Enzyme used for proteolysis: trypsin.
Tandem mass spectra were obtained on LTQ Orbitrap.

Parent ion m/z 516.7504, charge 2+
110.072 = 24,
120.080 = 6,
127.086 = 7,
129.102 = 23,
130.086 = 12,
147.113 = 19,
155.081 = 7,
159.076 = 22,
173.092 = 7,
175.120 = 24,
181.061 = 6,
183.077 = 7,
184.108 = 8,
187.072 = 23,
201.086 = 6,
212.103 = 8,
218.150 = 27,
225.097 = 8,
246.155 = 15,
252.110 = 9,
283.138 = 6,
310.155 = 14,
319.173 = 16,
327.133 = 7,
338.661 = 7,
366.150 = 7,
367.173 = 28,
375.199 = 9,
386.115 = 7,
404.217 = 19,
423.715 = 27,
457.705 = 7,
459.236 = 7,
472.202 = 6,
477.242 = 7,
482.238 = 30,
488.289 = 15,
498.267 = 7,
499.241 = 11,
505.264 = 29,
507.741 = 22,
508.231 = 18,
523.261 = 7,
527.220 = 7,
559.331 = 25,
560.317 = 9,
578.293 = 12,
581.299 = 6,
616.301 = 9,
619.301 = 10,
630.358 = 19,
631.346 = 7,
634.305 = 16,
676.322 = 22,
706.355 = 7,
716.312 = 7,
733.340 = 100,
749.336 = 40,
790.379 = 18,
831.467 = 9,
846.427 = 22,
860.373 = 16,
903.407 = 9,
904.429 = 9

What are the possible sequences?
QNC[Carbamidomethyl]AALEAR - confident

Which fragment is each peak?
ion	m/z
y5	559.33
y1	175.12
precursor-18^2	507.74
y6	630.36
precursor-17^2	508.23
y7	790.38
y2	246.16
y4	488.29
y3	375.20
y8	904.43
b2-18	225.10
b3-17	386.12

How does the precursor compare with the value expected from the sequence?
Calculated m/z: 516.7482; error: +4.3 ppm.

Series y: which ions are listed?
y1, y2, y3, y4, y5, y6, y7 and y8.